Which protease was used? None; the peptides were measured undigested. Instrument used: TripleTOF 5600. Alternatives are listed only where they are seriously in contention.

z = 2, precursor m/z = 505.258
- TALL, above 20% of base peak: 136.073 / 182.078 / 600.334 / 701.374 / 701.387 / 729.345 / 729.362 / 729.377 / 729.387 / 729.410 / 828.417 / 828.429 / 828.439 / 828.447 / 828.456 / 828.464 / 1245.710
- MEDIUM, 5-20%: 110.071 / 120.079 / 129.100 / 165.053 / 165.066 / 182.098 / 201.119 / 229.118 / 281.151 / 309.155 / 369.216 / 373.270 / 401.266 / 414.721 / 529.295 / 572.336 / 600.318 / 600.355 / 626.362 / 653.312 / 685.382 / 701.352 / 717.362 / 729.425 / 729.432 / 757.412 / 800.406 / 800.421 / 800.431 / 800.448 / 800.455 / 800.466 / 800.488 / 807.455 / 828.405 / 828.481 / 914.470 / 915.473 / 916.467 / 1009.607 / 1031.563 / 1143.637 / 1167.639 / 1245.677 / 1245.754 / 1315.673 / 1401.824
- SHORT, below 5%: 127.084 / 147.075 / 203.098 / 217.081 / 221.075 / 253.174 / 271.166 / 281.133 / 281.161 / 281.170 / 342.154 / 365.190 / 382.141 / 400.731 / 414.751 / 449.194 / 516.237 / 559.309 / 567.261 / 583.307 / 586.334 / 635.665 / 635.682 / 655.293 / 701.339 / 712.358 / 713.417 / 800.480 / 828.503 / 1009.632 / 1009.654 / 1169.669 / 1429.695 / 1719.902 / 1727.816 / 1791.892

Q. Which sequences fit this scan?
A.
1. AMRIGAEVY - confident, 98%

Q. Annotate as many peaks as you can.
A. 729.377 b7, 182.078 y1, 701.374 a7, 828.439 b8, 136.073 imm. Y, 600.334 b6, 800.448 a8, 281.151 y2, 572.336 a6, 529.295 b5, 414.721 b8 2+, 807.455 y7, 583.307 b6-NH3, 365.190 b7 2+, 342.154 b3-NH3, 712.358 b7-NH3

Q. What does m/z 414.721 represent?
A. Assignment for m/z 414.721: b8 2+, i.e. the first 8 residues (AMRIGAEV), charge 2+.

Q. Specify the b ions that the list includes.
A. b5, b6, b7 and b8.